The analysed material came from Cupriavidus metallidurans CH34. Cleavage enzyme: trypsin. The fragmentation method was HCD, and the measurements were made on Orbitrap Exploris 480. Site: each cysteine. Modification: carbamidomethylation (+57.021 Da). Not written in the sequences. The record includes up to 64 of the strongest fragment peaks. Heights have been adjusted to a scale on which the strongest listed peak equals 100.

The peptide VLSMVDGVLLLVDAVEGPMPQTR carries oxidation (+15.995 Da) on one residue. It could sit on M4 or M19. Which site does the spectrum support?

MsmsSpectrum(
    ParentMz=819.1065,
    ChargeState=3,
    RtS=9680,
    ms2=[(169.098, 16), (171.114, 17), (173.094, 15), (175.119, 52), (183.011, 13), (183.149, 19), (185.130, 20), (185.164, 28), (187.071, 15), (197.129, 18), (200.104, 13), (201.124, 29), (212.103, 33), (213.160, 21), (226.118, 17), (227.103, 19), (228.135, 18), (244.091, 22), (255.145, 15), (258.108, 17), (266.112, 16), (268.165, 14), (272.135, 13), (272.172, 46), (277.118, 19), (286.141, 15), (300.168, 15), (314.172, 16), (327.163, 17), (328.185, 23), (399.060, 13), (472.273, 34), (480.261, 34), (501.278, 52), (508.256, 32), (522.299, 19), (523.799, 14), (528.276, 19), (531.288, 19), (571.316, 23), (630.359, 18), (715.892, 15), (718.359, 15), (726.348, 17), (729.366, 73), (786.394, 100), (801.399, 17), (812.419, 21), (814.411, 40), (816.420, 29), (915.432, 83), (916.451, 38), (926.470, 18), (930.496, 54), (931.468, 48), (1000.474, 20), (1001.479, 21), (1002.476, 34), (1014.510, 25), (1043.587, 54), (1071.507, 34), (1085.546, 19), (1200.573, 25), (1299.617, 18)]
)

Result: site M4, VLSM(ox)VDGVLLLVDAVEGPMPQTR. The site that agrees with y6 at 729.366, y7 at 786.394 and y8 at 915.432 is M4 and not M19.

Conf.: 99%
Labelled peaks: 175.119 -> y1; 501.278 -> y4; 729.366 -> y6; 786.394 -> y7; 915.432 -> y8; 1014.510 -> y9; 1085.546 -> y10; 1200.573 -> y11; 1299.617 -> y12; 213.160 -> b2; 930.496 -> b9; 1043.587 -> b10; 528.276 -> b5-H2O; 185.164 -> a2; 286.141 -> VDA internal; 328.185 -> LVD internal
Likely interfering peptide: ALDQLEAAIEAAADAADADVEINR/3 at m/z 819.07, with 185.130 -> b2; 531.288 -> y4; 630.359 -> y5; 812.419 -> b8; 816.420 -> y7